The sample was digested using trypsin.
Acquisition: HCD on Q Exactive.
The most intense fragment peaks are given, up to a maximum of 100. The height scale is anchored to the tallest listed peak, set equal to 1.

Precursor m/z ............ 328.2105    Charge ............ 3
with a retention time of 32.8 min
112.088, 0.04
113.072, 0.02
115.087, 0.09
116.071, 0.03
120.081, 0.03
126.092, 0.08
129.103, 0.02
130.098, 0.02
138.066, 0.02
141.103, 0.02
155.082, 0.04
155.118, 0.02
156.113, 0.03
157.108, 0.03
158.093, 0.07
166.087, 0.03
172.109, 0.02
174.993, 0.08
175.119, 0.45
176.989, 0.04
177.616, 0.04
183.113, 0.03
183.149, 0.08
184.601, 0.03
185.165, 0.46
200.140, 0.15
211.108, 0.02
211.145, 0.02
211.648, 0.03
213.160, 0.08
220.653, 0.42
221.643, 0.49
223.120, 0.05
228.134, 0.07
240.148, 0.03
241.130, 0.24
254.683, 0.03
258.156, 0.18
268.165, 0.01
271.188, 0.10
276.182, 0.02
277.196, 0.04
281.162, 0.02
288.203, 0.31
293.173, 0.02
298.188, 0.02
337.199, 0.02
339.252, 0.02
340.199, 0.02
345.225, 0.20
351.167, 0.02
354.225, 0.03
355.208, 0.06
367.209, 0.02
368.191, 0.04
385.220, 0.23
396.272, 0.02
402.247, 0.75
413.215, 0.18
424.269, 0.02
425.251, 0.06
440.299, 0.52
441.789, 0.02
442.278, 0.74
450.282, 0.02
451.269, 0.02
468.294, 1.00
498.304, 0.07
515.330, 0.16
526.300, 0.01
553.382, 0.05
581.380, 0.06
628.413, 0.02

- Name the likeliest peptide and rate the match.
  #1 TRPLLNIR - secure, 99%

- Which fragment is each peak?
  468.294: b4, 402.247: y3, 440.299: a4, 175.119: y1, 288.203: y2, 241.130: b2-NH3, 385.220: y3-NH3, 258.156: b2, 515.330: y4, 200.140: int LN-CO, 183.149: int PL-CO, 158.093: y1-NH3, 228.134: int LN, 498.304: y4-NH3, 355.208: b3, 581.380: b5, 553.382: a5, 112.088: imm R-NH3, 240.148: b2-H2O, 157.108: y1-H2O, 628.413: y5, 450.282: b4-H2O, 211.145: int PL, 337.199: b3-H2O, 451.269: b4-NH3